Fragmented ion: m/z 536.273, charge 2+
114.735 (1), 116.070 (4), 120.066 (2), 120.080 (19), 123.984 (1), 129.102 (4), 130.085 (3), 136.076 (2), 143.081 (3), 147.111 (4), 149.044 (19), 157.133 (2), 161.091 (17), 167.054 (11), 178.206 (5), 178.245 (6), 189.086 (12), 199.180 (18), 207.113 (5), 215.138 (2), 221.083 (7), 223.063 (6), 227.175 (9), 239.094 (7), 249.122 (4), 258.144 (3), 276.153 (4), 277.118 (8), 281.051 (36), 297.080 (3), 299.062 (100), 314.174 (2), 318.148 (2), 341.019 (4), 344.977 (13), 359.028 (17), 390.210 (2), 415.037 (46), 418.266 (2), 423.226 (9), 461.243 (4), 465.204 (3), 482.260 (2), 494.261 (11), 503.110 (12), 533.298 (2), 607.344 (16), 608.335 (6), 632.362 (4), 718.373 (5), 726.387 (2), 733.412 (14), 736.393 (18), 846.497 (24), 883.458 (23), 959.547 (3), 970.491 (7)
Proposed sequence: TSFELAFEK (firm, 99%)
Chemical formula: C50H74N10O16
Bond coverage: 8 of 8
What each peak is: 883.458 y7; 120.080 immonium F; 736.393 y6; 161.091 a2; 607.344 y5; 189.086 b2; 494.261 y4; 423.226 y3; 970.491 y8; 718.373 y6-H2O; 276.153 y2; 147.111 y1; 461.243 internal FELA; 129.102 y1-H2O; 258.144 y2-H2O; 465.204 b4; 130.085 y1-NH3; 318.148 b3-H2O; 314.174 internal ELA
Likely co-fragmented peptide: IIITVDALSK (2+, m/z 536.84): 227.175 b2; 418.266 y4; 533.298 y5; 632.362 y6; 733.412 y7; 846.497 y8

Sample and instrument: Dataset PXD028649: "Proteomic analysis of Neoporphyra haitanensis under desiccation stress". Species of origin: Pyropia haitanensis. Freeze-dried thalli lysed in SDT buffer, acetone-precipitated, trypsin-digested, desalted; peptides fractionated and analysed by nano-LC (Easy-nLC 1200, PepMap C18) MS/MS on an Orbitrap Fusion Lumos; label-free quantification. Recorded for this sample: material: thalli; treatment: desiccation to 5% relative water content. enzyme=trypsin. Instrument and fragmentation method: Orbitrap Fusion Lumos, HCD.